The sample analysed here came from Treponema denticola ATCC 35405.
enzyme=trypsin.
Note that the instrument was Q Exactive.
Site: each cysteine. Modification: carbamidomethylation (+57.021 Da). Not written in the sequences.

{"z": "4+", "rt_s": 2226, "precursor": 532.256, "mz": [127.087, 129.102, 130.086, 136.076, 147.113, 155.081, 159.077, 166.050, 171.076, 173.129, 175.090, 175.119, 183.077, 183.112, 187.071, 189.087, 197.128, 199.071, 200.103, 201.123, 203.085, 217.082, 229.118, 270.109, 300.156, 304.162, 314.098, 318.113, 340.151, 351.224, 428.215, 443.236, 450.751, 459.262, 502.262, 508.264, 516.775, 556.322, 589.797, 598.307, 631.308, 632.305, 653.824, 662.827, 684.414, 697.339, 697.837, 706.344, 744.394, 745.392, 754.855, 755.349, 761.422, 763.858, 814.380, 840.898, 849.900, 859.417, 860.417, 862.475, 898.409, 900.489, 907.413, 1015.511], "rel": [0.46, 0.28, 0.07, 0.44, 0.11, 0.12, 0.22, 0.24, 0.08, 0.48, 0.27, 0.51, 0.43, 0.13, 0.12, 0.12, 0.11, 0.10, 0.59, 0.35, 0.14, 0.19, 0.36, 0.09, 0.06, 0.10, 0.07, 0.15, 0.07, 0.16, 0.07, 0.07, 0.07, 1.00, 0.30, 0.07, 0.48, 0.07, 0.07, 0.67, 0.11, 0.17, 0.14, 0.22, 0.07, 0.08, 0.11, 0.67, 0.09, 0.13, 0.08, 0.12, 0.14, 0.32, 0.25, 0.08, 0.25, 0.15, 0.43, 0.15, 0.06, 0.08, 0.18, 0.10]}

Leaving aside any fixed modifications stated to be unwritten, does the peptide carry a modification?
Modifications to report: none.

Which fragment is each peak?
175.119 is y1+ +R, 304.162 is y2+ +E, 351.224 is y5++ +KLR, 459.262 is y7++ +SE, 516.775 is y8++ +D, 598.307 is y9++ +Y, 662.827 is y10++ +E, 706.344 is y11++ +S, 763.858 is y12++ +D, 814.380 is y13++ +T, 849.900 is y14++ +A, 907.413 is y15++ +D, 200.103 is b2+ +AQ, 428.215 is b4+ +LD, 443.236 is y3-NH3+, 556.322 is y4-NH3+, 684.414 is y5-NH3+, 900.489 is y7-NH3+, 450.751 is y7-NH3++, 1015.511 is y8-NH3+, 508.264 is y8-NH3++, 589.797 is y9-NH3++, 653.824 is y10-H2O++, 697.339 is y11-H2O++, 697.837 is y11-NH3++, 754.855 is y12-H2O++, 755.349 is y12-NH3++, 840.898 is y14-H2O++, 898.409 is y15-H2O++, 183.077 is b2-NH3+, 159.077 is internal DA-CO, 187.071 is internal DA, 189.087 is internal TD-CO, 199.071 is internal TD-H2O, 201.123 is internal LD-CO, 217.082 is internal TD, 229.118 is internal LD, 300.156 is internal LDA, 136.076 is imm Y

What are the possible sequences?
AQLDATDSEYDSEKLRER
Est. probability: 0.99

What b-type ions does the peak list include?
b2 and b4.

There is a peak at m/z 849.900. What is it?
The ion y14++ gives the peak at m/z 849.900; it corresponds to the last 14 residues (ATDSEYDSEKLRER), charge 2+.